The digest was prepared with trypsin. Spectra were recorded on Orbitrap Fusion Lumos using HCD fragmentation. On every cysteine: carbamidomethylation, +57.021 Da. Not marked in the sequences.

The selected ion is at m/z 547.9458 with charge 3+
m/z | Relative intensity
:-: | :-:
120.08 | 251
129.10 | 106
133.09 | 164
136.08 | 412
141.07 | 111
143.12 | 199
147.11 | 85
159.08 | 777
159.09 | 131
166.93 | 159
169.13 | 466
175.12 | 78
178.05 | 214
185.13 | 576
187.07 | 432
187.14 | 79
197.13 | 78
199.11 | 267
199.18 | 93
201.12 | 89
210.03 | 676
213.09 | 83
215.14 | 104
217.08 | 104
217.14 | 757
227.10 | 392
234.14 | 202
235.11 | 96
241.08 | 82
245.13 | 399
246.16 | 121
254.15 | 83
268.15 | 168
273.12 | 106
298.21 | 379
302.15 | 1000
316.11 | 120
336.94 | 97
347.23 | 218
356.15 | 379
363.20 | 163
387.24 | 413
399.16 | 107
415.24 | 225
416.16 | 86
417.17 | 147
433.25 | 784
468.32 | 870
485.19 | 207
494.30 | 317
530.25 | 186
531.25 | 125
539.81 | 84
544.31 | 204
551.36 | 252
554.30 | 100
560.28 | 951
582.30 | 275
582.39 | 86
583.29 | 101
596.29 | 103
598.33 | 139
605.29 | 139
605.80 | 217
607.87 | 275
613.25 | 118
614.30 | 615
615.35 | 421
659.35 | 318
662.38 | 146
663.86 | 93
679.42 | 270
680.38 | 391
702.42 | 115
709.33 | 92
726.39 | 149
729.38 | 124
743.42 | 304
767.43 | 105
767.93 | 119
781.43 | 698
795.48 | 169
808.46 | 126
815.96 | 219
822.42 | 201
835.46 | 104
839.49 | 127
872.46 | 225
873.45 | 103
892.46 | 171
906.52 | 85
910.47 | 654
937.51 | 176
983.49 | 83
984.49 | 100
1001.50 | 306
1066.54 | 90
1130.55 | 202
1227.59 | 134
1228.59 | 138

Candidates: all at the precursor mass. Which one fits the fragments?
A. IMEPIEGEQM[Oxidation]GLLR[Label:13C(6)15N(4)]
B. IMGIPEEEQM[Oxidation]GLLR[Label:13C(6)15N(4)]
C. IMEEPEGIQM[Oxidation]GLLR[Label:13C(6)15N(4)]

Answer: B, IMGIPEEEQM[Oxidation]GLLR[Label:13C(6)15N(4)].

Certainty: very strong
Annotated peaks: 302.15 -> b(3); 468.32 -> y(4); 217.14 -> a(2); 614.30 -> y(10) 2+; 185.13 -> y(1); 615.35 -> y(5); 387.24 -> a(4); 245.13 -> b(2); 356.15 -> internal PEE; 298.21 -> y(2); 1001.50 -> y(8); 743.42 -> y(6); 582.30 -> y(10)-CH4SO 2+; 679.42 -> y(6)-CH4SO; 551.36 -> y(5)-CH4SO; 415.24 -> b(4); 872.46 -> y(7); 605.80 -> y(10)-NH3 2+; 485.19 -> internal PEEE; 1130.55 -> y(9); 726.39 -> y(6)-NH3; 598.33 -> y(5)-NH3; 605.29 -> y(10)-H2O 2+; 1228.59 -> y(10) 13C; 1227.59 -> y(10); 808.46 -> y(7)-CH4SO; 613.25 -> internal PEEEQ; 984.49 -> y(8)-H2O 13C; 1066.54 -> y(9)-CH4SO; 983.49 -> y(8)-H2O